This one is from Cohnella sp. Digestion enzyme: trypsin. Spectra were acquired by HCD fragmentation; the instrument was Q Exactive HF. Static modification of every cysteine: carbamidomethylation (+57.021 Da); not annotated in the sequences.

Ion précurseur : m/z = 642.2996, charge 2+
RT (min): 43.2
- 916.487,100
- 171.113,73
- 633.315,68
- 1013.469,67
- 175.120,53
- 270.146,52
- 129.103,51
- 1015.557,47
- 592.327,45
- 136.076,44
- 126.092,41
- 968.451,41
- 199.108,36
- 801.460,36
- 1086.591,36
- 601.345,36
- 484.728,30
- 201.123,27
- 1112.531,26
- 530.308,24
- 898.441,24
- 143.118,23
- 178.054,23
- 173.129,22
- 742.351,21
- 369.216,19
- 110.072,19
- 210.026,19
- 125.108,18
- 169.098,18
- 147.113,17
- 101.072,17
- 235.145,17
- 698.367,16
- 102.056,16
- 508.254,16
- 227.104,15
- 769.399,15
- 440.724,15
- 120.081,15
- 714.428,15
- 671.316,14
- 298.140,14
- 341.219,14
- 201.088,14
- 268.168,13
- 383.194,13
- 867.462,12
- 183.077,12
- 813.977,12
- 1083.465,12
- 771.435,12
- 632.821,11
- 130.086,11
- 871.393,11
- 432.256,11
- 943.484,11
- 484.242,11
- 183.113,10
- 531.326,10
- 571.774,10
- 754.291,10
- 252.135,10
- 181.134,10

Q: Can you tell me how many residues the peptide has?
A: Residue count: 11.

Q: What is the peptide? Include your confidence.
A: LSDPEAYGFER (prob. 0.99)

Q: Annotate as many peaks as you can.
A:
175.120  y1+
136.076  imm(Y)
968.451  y8+
484.728  y8++
201.123  b2+
173.129  a2+
742.351  y6+
102.056  imm(E)
508.254  y4+
120.081  imm(F)
671.316  y5+
298.140  b3-H2O+
1083.465  y9+
871.393  y7+
183.113  b2-H2O+

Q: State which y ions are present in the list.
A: y1, y4, y5, y6, y7, y8 and y9.

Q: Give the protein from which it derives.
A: Phage tail tube protein (KB449_26450, A0ABT6TNU8, Cohnella hashimotonis), residues 83 to 93.

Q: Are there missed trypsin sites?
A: Zero missed sites.